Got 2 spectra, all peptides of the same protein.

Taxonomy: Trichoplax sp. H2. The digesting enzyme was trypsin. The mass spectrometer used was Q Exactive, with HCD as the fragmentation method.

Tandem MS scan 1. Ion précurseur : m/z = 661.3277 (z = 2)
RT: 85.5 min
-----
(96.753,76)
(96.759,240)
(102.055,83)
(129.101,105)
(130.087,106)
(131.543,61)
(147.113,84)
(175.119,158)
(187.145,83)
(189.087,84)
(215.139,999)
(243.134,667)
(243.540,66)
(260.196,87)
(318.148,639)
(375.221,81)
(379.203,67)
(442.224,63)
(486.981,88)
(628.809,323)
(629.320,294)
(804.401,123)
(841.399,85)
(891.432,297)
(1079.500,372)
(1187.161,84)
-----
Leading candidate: LESTSSQVDDLK, probability 0.99
Assigned peaks: a_2 215.139; b_2 243.134; y_8 891.432; y_7 804.401; y_1-NH3 130.087; y_1-H2O 129.101; y_2 260.196; y_1 147.113; internal ST 189.087; Imm-E 102.055; y_3 375.221

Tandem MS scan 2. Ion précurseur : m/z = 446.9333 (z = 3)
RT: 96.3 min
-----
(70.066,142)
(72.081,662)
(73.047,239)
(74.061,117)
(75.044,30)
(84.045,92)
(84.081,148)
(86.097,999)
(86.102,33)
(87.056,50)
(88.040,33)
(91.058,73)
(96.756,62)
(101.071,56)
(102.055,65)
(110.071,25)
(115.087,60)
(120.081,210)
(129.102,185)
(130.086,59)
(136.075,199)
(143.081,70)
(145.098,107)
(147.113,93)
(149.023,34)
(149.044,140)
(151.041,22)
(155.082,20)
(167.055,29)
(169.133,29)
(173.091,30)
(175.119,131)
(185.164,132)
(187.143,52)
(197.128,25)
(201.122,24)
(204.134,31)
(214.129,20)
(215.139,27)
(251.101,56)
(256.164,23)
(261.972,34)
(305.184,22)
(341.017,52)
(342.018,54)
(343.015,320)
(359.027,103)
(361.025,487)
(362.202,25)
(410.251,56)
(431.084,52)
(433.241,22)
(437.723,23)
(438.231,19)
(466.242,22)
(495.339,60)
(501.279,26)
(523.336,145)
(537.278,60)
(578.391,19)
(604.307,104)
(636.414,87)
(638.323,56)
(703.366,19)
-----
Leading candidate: GRPVLLVGNAGTGK, probability 0.99
Assigned peaks: Imm-L/I 86.097; Imm-V 72.081; y_1-H2O 129.102; Imm-K-NH3 84.081; b_5 523.336; Imm-P 70.066; y_1++ 74.061; y_7 604.307; y_1 147.113; b_6 636.414; a_5 495.339; y_1-NH3 130.086; b_4 410.251; Imm-N 87.056; y_2 204.134; y_4-NH3++ 173.091; internal PV-CO 169.133; y_4 362.202; internal PV 197.128; y_3 305.184; y_5 433.241; b_2 214.129; y_8 703.366

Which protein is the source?
AAA+ ATPase domain-containing protein (TRIADDRAFT_20411, B3RPT9, Trichoplax adhaerens).